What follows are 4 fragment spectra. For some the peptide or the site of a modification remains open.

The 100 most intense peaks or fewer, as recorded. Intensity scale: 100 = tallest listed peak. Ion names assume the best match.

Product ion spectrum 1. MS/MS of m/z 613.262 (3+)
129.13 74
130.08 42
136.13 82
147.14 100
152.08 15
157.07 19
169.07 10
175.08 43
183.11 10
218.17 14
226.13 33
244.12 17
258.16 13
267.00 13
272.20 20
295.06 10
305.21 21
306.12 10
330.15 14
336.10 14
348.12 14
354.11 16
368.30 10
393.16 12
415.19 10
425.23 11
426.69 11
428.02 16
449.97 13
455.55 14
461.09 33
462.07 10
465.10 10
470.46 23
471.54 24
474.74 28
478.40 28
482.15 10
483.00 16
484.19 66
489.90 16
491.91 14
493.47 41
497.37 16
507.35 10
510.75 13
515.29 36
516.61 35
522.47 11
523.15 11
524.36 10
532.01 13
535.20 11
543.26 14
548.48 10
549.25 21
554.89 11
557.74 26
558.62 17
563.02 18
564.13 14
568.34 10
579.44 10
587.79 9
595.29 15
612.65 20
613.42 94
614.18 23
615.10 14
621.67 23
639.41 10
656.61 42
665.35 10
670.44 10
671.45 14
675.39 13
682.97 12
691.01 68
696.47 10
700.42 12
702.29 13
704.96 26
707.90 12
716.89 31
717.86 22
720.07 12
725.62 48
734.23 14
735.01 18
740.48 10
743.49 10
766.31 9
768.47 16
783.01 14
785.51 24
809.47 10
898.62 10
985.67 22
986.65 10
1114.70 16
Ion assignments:
m/z 147.14: y1
m/z 218.17: y2
m/z 305.21: y3
m/z 515.29: y5
m/z 671.45: y6
m/z 785.51: y7
m/z 898.62: y8
m/z 449.97: y8^2
m/z 985.67: y9
m/z 493.47: y9^2
m/z 1114.70: y10
m/z 557.74: y10^2
m/z 665.35: y12^2
m/z 129.13: y1-H2O
m/z 497.37: y5-H2O
m/z 157.07: b2-H3PO4
m/z 244.12: b3-H3PO4
m/z 478.40: b9-H3PO4^2
m/z 535.20: b10-H3PO4^2
m/z 986.65: y9 13C
Interpretation: SS(ph)SS(ph)SQESLNRPLSAK, 0.20 or S(ph)SSS(ph)SQESLNRPLSAK, 0.20 or SSS(ph)S(ph)SQESLNRPLSAK, 0.20 or SS(ph)SSS(ph)QESLNRPLSAK, 0.10 or another sequence or form, 0.30
The site of the modification is ambiguous.
Precursor neutral mass: 1836.764 Da

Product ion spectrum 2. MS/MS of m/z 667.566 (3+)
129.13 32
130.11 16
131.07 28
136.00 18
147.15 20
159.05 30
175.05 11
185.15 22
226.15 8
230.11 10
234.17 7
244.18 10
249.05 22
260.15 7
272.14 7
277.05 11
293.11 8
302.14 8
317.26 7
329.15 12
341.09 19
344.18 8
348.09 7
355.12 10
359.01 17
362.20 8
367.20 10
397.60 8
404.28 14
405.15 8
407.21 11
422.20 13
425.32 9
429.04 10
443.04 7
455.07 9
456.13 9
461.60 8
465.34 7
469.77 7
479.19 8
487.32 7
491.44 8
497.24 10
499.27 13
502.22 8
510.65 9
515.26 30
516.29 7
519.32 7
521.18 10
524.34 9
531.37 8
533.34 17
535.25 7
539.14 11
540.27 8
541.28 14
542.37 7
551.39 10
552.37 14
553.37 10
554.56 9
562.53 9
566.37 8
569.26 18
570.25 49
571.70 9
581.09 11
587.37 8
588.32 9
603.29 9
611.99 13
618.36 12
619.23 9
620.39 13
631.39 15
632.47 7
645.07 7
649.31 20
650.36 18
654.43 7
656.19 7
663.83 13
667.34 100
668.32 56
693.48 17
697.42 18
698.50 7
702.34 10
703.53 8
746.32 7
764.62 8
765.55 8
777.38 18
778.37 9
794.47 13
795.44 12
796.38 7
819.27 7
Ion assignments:
m/z 147.15: y1
m/z 260.15: y2
m/z 317.26: y3
m/z 404.28: y4
m/z 541.28: y5
m/z 819.27: y14^2
m/z 277.05: b2
m/z 479.19: b4
m/z 533.34: b13^3
m/z 129.13: y1-H2O
m/z 249.05: a2
Interpretation: M(ox)ESDSDSDKS(ph)S(ph)DHSGLK, 0.65 or M(ox)ESDS(ph)DSDKS(ph)SDHSGLK, 0.05 or M(ox)ESDS(ph)DSDKSS(ph)DHSGLK, 0.05 or another sequence or form, 0.25
The site of the modification is ambiguous.
Precursor neutral mass: 1999.676 Da

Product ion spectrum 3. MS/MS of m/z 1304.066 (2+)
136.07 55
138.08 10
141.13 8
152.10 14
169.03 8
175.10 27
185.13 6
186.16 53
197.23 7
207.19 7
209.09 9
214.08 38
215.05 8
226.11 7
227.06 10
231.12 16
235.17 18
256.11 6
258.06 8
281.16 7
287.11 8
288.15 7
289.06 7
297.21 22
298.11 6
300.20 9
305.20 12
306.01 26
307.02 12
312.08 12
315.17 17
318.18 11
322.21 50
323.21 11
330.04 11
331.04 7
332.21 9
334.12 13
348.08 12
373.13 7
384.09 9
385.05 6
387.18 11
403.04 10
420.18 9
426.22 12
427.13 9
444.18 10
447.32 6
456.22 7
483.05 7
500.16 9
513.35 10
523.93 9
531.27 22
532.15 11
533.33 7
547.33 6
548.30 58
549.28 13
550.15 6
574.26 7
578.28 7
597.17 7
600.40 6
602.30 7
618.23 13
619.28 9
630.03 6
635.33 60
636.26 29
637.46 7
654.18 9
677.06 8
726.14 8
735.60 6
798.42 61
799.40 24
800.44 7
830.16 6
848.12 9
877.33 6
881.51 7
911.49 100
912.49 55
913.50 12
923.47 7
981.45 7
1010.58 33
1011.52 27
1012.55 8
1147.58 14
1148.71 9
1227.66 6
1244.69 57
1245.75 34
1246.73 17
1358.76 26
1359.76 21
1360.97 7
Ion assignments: no assignments
Interpretation: none found
Precursor neutral mass: 2606.117 Da

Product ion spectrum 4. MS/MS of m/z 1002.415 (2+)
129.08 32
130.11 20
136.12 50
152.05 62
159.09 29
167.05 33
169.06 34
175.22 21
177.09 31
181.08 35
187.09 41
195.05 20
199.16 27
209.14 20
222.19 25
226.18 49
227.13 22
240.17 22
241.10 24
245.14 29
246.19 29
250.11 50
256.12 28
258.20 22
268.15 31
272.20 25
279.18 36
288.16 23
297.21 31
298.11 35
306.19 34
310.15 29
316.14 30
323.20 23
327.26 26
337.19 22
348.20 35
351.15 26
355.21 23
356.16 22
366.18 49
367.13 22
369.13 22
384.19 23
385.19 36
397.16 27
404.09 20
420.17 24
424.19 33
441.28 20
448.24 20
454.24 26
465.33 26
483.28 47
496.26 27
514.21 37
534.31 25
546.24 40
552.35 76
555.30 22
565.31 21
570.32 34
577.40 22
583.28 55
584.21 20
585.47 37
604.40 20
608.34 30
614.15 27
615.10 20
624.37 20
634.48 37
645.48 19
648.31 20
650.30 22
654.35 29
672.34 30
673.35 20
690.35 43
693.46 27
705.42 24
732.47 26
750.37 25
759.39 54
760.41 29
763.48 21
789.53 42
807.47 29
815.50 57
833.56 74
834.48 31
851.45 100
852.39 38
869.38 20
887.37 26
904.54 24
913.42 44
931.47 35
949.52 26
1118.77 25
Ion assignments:
m/z 177.09: y2
m/z 306.19: y3
m/z 690.35: y7
m/z 226.18: b2
m/z 297.21: b3
m/z 384.19: b4
m/z 483.28: b5
m/z 650.30: b6
m/z 949.52: b9
m/z 159.09: y2-H2O
m/z 288.16: y3-H2O
m/z 759.39: y8-H3PO4
m/z 209.14: b2-NH3
m/z 279.18: b3-H2O
m/z 366.18: b4-H2O
m/z 465.33: b5-H2O
m/z 552.35: b6-H3PO4
m/z 750.37: b8-H3PO4
m/z 851.45: b9-H3PO4
m/z 760.41: y8-H3PO4 13C
m/z 852.39: b9-H3PO4 13C
Interpretation: KPASVS(ph)PTTPTS(ph)PTEGEAS, 0.40 or KPASVS(ph)PTTPT(ph)SPTEGEAS, 0.20 or KPASVSPTT(ph)PTS(ph)PTEGEAS, 0.10 or KPASVSPT(ph)TPTS(ph)PTEGEAS, 0.10 or another sequence or form, 0.20
The site of the modification is ambiguous.
Precursor neutral mass: 2002.815 Da

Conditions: Origin (species): Mus musculus. For these measurements the instrument was Orbitrap Fusion Lumos. Low-resolution MS/MS; allow 0.5 m/z on fragment masses.